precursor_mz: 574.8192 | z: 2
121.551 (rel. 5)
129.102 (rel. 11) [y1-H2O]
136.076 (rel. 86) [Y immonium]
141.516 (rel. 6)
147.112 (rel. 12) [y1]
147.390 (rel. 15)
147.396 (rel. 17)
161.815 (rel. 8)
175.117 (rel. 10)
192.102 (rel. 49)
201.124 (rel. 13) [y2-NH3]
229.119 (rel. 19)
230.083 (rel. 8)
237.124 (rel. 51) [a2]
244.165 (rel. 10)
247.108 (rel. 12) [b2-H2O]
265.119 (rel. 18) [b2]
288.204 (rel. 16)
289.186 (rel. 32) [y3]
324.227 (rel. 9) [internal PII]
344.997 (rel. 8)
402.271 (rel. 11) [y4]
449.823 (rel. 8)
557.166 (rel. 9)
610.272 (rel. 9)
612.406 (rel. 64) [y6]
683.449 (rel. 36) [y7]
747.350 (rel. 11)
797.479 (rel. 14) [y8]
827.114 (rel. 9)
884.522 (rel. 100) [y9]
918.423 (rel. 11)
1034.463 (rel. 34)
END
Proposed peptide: YTSNAPIIAAK, probability 0.99
Molecular formula: C52H85N13O16 | Explained intensity: 64% | Protein match: Staphylococcal nuclease domain-containing protein 1 (LOC113498757, A0A7E5W287) | Protein positions: 313-323 | Measured neutral mass: 1147.624 Da | Specificity: one end was not made by the enzyme

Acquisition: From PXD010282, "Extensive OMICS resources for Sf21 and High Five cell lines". The study's record names Spodoptera frugiperda and Trichoplusia ni. Protease used: trypsin. Fragments with a clear isotope pattern were recalculated as singly charged ions.